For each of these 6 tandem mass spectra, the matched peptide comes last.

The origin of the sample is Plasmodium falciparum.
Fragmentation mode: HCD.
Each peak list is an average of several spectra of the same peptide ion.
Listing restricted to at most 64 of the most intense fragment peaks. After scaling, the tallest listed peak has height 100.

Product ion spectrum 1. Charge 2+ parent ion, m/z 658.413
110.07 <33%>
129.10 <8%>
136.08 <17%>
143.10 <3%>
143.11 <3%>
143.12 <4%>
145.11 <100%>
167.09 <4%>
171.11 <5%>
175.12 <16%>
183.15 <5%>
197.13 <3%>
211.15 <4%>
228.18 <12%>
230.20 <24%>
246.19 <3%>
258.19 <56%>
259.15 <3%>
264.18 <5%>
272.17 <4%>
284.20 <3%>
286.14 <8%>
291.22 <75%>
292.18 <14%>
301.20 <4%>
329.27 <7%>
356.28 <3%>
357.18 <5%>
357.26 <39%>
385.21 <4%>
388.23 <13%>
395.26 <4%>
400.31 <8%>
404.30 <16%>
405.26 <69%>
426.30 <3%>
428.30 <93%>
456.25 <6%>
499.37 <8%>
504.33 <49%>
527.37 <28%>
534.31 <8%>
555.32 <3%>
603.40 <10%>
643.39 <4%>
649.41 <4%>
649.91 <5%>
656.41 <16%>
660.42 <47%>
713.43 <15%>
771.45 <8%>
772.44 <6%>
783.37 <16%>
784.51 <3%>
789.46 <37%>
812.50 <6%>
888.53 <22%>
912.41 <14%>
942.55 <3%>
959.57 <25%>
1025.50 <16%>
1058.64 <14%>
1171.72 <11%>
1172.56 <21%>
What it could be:
1. (itraq4)-LVAVEGVVNK(itraq4) (confidence 99%)
Fragment annotation:
110.07 <33%> = ?
129.10 <8%> = ?
136.08 <17%> = ?
143.10 <3%> = ?
143.11 <3%> = ?
143.12 <4%> = internal VA-CO
145.11 <100%> = whole tag
167.09 <4%> = ?
171.11 <5%> = internal VA
175.12 <16%> = ?
183.15 <5%> = ?
197.13 <3%> = ?
211.15 <4%> = ?
228.18 <12%> = ?
230.20 <24%> = a(1)
246.19 <3%> = ?
258.19 <56%> = b(1)
259.15 <3%> = ?
264.18 <5%> = ?
272.17 <4%> = ?
284.20 <3%> = ?
286.14 <8%> = internal VEG
291.22 <75%> = y(1)
292.18 <14%> = ?
301.20 <4%> = ?
329.27 <7%> = a(2)
356.28 <3%> = ?
357.18 <5%> = internal AVEG
357.26 <39%> = b(2)
385.21 <4%> = internal VEGV
388.23 <13%> = y(2)-NH3
395.26 <4%> = ?
400.31 <8%> = a(3)
404.30 <16%> = ?
405.26 <69%> = y(2)
426.30 <3%> = ?
428.30 <93%> = b(3)
456.25 <6%> = ?
499.37 <8%> = a(4)
504.33 <49%> = y(3)
527.37 <28%> = b(4)
534.31 <8%> = ?
555.32 <3%> = ?
603.40 <10%> = y(4)
643.39 <4%> = y(5)-NH3
649.41 <4%> = precursor-H2O++
649.91 <5%> = precursor-NH3++
656.41 <16%> = b(5)
660.42 <47%> = y(5)
713.43 <15%> = b(6)
771.45 <8%> = y(6)-H2O
772.44 <6%> = y(6)-NH3
783.37 <16%> = ?
784.51 <3%> = a(7)
789.46 <37%> = y(6)
812.50 <6%> = b(7)
888.53 <22%> = y(7)
912.41 <14%> = ?
942.55 <3%> = y(8)-NH3
959.57 <25%> = y(8)
1025.50 <16%> = ?
1058.64 <14%> = y(9)
1171.72 <11%> = ?
1172.56 <21%> = ?

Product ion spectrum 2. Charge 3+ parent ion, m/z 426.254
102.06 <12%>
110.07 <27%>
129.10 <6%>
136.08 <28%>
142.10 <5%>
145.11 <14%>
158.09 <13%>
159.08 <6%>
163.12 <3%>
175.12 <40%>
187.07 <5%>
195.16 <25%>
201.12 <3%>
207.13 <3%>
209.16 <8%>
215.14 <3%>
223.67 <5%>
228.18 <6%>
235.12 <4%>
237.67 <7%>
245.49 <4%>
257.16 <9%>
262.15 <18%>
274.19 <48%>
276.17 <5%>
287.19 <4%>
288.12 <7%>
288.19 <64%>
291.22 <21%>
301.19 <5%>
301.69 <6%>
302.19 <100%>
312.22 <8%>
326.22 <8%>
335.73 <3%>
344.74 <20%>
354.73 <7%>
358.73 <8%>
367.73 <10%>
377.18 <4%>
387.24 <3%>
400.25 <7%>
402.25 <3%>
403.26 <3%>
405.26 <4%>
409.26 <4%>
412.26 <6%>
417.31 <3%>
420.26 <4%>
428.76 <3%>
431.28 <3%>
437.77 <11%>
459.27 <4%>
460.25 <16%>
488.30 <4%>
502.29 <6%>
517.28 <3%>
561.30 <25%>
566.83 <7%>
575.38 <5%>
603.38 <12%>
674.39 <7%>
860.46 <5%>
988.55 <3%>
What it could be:
1. (itraq4)-K(itraq4)GEITGEVR (confidence 99%)
Fragment annotation:
102.06 <12%> = Imm-E
110.07 <27%> = ?
129.10 <6%> = ?
136.08 <28%> = ?
142.10 <5%> = ?
145.11 <14%> = whole tag
158.09 <13%> = y(1)-NH3
159.08 <6%> = internal TG
163.12 <3%> = ?
175.12 <40%> = y(1)
187.07 <5%> = internal GE
195.16 <25%> = ?
201.12 <3%> = ?
207.13 <3%> = ?
209.16 <8%> = b(1)++
215.14 <3%> = internal IT
223.67 <5%> = ?
228.18 <6%> = ?
235.12 <4%> = ?
237.67 <7%> = b(2)++
245.49 <4%> = ?
257.16 <9%> = y(2)-NH3
262.15 <18%> = ?
274.19 <48%> = y(2)
276.17 <5%> = ?
287.19 <4%> = ?
288.12 <7%> = internal TGE
288.19 <64%> = ?
291.22 <21%> = ?
301.19 <5%> = ?
301.69 <6%> = ?
302.19 <100%> = b(3)++
312.22 <8%> = ?
326.22 <8%> = ?
335.73 <3%> = ?
344.74 <20%> = ?
354.73 <7%> = ?
358.73 <8%> = b(4)++
367.73 <10%> = ?
377.18 <4%> = ?
387.24 <3%> = ?
400.25 <7%> = b(5)-H2O++
402.25 <3%> = ?
403.26 <3%> = ?
405.26 <4%> = ?
409.26 <4%> = b(5)++
412.26 <6%> = ?
417.31 <3%> = b(1)
420.26 <4%> = precursor-H2O+++
428.76 <3%> = b(6)-H2O++
431.28 <3%> = ?
437.77 <11%> = b(6)++
459.27 <4%> = ?
460.25 <16%> = y(4)
488.30 <4%> = ?
502.29 <6%> = b(7)++
517.28 <3%> = ?
561.30 <25%> = y(5)
566.83 <7%> = ?
575.38 <5%> = a(3)
603.38 <12%> = b(3)
674.39 <7%> = y(6)
860.46 <5%> = y(8)
988.55 <3%> = ?

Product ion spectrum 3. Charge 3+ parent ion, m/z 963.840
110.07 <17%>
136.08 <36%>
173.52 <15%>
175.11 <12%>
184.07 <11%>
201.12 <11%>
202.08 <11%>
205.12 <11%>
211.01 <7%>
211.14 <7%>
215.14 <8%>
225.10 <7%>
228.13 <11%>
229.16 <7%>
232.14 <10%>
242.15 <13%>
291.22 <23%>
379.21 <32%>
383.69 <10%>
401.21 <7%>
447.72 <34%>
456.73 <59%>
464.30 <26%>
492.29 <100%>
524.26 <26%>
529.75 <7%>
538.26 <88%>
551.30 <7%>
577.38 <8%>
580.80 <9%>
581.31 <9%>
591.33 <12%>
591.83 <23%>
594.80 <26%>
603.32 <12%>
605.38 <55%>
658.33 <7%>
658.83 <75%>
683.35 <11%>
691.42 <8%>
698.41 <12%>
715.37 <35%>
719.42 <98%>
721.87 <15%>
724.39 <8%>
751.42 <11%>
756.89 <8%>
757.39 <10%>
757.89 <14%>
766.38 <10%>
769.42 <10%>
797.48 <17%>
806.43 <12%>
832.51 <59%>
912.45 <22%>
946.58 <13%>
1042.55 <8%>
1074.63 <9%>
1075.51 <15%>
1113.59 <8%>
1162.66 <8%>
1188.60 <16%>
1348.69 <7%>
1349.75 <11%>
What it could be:
1. (itraq4)-LHC(cam)GATQYIQLLSFASSVHSLLNSV (confidence 90%)
Fragment annotation:
110.07 <17%> = Imm-H
136.08 <36%> = Imm-Y
173.52 <15%> = ?
175.11 <12%> = ?
184.07 <11%> = internal NS-H2O
201.12 <11%> = internal LS
202.08 <11%> = internal NS
205.12 <11%> = y(2)
211.01 <7%> = ?
211.14 <7%> = ?
215.14 <8%> = ?
225.10 <7%> = internal HS
228.13 <11%> = internal LN
229.16 <7%> = ?
232.14 <10%> = ?
242.15 <13%> = internal IQ
291.22 <23%> = ?
379.21 <32%> = ?
383.69 <10%> = b(6)-H2O++
401.21 <7%> = ?
447.72 <34%> = b(7)-H2O++
456.73 <59%> = b(7)++
464.30 <26%> = ?
492.29 <100%> = ?
524.26 <26%> = ?
529.75 <7%> = ?
538.26 <88%> = b(8)++
551.30 <7%> = ?
577.38 <8%> = ?
580.80 <9%> = ?
581.31 <9%> = ?
591.33 <12%> = ?
591.83 <23%> = ?
594.80 <26%> = b(9)++
603.32 <12%> = ?
605.38 <55%> = ?
658.33 <7%> = ?
658.83 <75%> = b(10)++
683.35 <11%> = b(5)
691.42 <8%> = ?
698.41 <12%> = ?
715.37 <35%> = b(11)++
719.42 <98%> = ?
721.87 <15%> = ?
724.39 <8%> = ?
751.42 <11%> = ?
756.89 <8%> = ?
757.39 <10%> = ?
757.89 <14%> = ?
766.38 <10%> = b(6)-H2O
769.42 <10%> = y(7)
797.48 <17%> = ?
806.43 <12%> = b(13)-H2O++
832.51 <59%> = ?
912.45 <22%> = b(7)
946.58 <13%> = ?
1042.55 <8%> = y(10)
1074.63 <9%> = ?
1075.51 <15%> = b(8)
1113.59 <8%> = y(11)
1162.66 <8%> = ?
1188.60 <16%> = b(9)
1348.69 <7%> = ?
1349.75 <11%> = ?

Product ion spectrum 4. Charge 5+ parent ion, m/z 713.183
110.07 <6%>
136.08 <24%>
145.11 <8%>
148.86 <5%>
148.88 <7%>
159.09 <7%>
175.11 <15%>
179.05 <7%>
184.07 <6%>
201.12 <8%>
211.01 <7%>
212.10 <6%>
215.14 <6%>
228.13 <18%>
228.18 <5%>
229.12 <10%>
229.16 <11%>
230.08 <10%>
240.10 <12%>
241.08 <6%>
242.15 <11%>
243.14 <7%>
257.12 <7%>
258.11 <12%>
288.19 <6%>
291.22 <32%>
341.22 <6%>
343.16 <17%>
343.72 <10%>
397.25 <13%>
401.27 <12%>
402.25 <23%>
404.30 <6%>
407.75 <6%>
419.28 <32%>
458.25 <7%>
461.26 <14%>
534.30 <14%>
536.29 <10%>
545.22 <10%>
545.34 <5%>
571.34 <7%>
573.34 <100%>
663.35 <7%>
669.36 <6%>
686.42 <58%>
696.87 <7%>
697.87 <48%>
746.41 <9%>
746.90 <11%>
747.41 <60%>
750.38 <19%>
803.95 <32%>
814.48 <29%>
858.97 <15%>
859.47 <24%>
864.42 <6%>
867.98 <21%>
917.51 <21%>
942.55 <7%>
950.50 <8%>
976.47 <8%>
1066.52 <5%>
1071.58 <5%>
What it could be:
1. (itraq4)-ISDILQQESDLNDIVQLVGK(itraq4)DSLSEDQK(itraq4) (confidence 99%)
Protein's organism: Plasmodium falciparum
Fragment annotation:
110.07 <6%> = ?
136.08 <24%> = ?
145.11 <8%> = whole tag
148.86 <5%> = ?
148.88 <7%> = ?
159.09 <7%> = ?
175.11 <15%> = ?
179.05 <7%> = ?
184.07 <6%> = ?
201.12 <8%> = internal SL
211.01 <7%> = ?
212.10 <6%> = ?
215.14 <6%> = ?
228.13 <18%> = internal LN
228.18 <5%> = ?
229.12 <10%> = internal DI
229.16 <11%> = ?
230.08 <10%> = internal ND
240.10 <12%> = internal QE-H2O
241.08 <6%> = ?
242.15 <11%> = internal LQ
243.14 <7%> = ?
257.12 <7%> = internal QQ
258.11 <12%> = internal QE
288.19 <6%> = ?
291.22 <32%> = y(1)
341.22 <6%> = internal IVQ
343.16 <17%> = internal DLN
343.72 <10%> = ?
397.25 <13%> = ?
401.27 <12%> = y(2)-H2O
402.25 <23%> = y(2)-NH3
404.30 <6%> = ?
407.75 <6%> = ?
419.28 <32%> = y(2)
458.25 <7%> = ?
461.26 <14%> = ?
534.30 <14%> = y(3)
536.29 <10%> = ?
545.22 <10%> = ?
545.34 <5%> = a(4)
571.34 <7%> = ?
573.34 <100%> = b(4)
663.35 <7%> = y(4)
669.36 <6%> = y(9)++
686.42 <58%> = b(5)
696.87 <7%> = ?
697.87 <48%> = y(10)++
746.41 <9%> = ?
746.90 <11%> = ?
747.41 <60%> = y(11)++
750.38 <19%> = y(5)
803.95 <32%> = y(12)++
814.48 <29%> = b(6)
858.97 <15%> = y(13)-H2O++
859.47 <24%> = y(13)-NH3++
864.42 <6%> = ?
867.98 <21%> = y(13)++
917.51 <21%> = y(14)++
942.55 <7%> = b(7)
950.50 <8%> = y(7)
976.47 <8%> = ?
1066.52 <5%> = ?
1071.58 <5%> = b(8)

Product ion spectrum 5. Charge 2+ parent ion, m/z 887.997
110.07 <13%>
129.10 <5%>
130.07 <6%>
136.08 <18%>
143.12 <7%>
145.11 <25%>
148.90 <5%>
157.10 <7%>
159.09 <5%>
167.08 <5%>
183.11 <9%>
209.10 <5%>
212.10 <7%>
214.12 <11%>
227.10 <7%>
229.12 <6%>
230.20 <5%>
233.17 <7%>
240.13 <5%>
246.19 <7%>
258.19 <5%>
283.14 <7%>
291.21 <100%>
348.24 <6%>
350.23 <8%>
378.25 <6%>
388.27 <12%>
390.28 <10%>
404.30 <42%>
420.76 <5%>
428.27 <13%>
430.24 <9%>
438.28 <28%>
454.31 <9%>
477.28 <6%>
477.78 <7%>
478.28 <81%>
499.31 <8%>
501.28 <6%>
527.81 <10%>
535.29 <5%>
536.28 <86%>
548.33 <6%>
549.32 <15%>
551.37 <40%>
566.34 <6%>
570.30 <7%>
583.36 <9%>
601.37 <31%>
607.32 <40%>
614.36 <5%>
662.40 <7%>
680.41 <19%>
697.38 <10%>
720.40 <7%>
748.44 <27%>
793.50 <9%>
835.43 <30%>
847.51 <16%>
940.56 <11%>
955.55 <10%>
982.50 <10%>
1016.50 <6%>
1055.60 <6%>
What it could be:
1. (itraq4)-IYDALDFIEFIK(itraq4) (confidence 99%)
Fragment annotation:
110.07 <13%> = ?
129.10 <5%> = ?
130.07 <6%> = ?
136.08 <18%> = Imm-Y
143.12 <7%> = ?
145.11 <25%> = whole tag
148.90 <5%> = ?
157.10 <7%> = ?
159.09 <5%> = ?
167.08 <5%> = ?
183.11 <9%> = ?
209.10 <5%> = ?
212.10 <7%> = ?
214.12 <11%> = ?
227.10 <7%> = ?
229.12 <6%> = internal LD
230.20 <5%> = a(1)
233.17 <7%> = ?
240.13 <5%> = ?
246.19 <7%> = ?
258.19 <5%> = b(1)
283.14 <7%> = ?
291.21 <100%> = y(1)
348.24 <6%> = ?
350.23 <8%> = ?
378.25 <6%> = ?
388.27 <12%> = ?
390.28 <10%> = ?
404.30 <42%> = y(2)
420.76 <5%> = ?
428.27 <13%> = ?
430.24 <9%> = ?
438.28 <28%> = ?
454.31 <9%> = ?
477.28 <6%> = ?
477.78 <7%> = ?
478.28 <81%> = ?
499.31 <8%> = ?
501.28 <6%> = ?
527.81 <10%> = ?
535.29 <5%> = ?
536.28 <86%> = b(3)
548.33 <6%> = ?
549.32 <15%> = ?
551.37 <40%> = y(3)
566.34 <6%> = ?
570.30 <7%> = ?
583.36 <9%> = ?
601.37 <31%> = ?
607.32 <40%> = b(4)
614.36 <5%> = ?
662.40 <7%> = y(4)-H2O
680.41 <19%> = y(4)
697.38 <10%> = ?
720.40 <7%> = ?
748.44 <27%> = ?
793.50 <9%> = y(5)
835.43 <30%> = b(6)
847.51 <16%> = ?
940.56 <11%> = y(6)
955.55 <10%> = ?
982.50 <10%> = b(7)
1016.50 <6%> = ?
1055.60 <6%> = y(7)

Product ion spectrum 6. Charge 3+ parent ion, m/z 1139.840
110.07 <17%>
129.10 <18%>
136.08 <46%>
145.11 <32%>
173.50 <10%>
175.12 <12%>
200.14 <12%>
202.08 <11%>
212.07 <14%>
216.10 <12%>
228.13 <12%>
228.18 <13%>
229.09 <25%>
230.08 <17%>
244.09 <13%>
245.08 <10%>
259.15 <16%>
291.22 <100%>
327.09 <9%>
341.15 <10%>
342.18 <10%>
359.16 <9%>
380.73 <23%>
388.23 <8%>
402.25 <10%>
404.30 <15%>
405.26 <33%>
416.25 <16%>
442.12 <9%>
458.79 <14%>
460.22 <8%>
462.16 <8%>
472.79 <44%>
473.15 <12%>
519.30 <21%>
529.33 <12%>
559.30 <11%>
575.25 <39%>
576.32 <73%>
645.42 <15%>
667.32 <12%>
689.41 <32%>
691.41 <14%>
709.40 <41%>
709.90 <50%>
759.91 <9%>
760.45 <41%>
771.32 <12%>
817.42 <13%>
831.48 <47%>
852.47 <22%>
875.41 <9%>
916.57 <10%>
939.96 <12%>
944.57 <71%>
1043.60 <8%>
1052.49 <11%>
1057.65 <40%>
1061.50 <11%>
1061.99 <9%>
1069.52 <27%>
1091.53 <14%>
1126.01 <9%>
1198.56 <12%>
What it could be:
1. (itraq4)-LK(itraq4)DDALLYS(ph)NDDEDEDEGC(cam)YLGNNK(itraq4) (confidence 99%)
Fragment annotation:
110.07 <17%> = ?
129.10 <18%> = ?
136.08 <46%> = Imm-Y
145.11 <32%> = whole tag
173.50 <10%> = ?
175.12 <12%> = ?
200.14 <12%> = ?
202.08 <11%> = internal ND-CO
212.07 <14%> = ?
216.10 <12%> = ?
228.13 <12%> = ?
228.18 <13%> = ?
229.09 <25%> = internal NN
230.08 <17%> = internal ND
244.09 <13%> = ?
245.08 <10%> = internal DE
259.15 <16%> = ?
291.22 <100%> = y(1)
327.09 <9%> = ?
341.15 <10%> = ?
342.18 <10%> = ?
359.16 <9%> = ?
380.73 <23%> = b(4)++
388.23 <8%> = y(2)-NH3
402.25 <10%> = ?
404.30 <15%> = ?
405.26 <33%> = y(2)
416.25 <16%> = b(5)++
442.12 <9%> = ?
458.79 <14%> = ?
460.22 <8%> = ?
462.16 <8%> = ?
472.79 <44%> = b(6)++
473.15 <12%> = ?
519.30 <21%> = y(3)
529.33 <12%> = b(7)++
559.30 <11%> = y(4)-NH3
575.25 <39%> = ?
576.32 <73%> = y(4)
645.42 <15%> = b(3)
667.32 <12%> = ?
689.41 <32%> = y(5)
691.41 <14%> = ?
709.40 <41%> = ?
709.90 <50%> = ?
759.91 <9%> = b(11)-H3PO4++
760.45 <41%> = b(4)
771.32 <12%> = ?
817.42 <13%> = b(12)-H3PO4++
831.48 <47%> = b(5)
852.47 <22%> = y(6)
875.41 <9%> = ?
916.57 <10%> = a(6)
939.96 <12%> = ?
944.57 <71%> = b(6)
1043.60 <8%> = ?
1052.49 <11%> = y(8)-NH3
1057.65 <40%> = b(7)
1061.50 <11%> = b(16)-H3PO4++
1061.99 <9%> = b(16)-H3PO4++ isotope
1069.52 <27%> = y(8)
1091.53 <14%> = ?
1126.01 <9%> = b(17)-H3PO4++
1198.56 <12%> = y(9)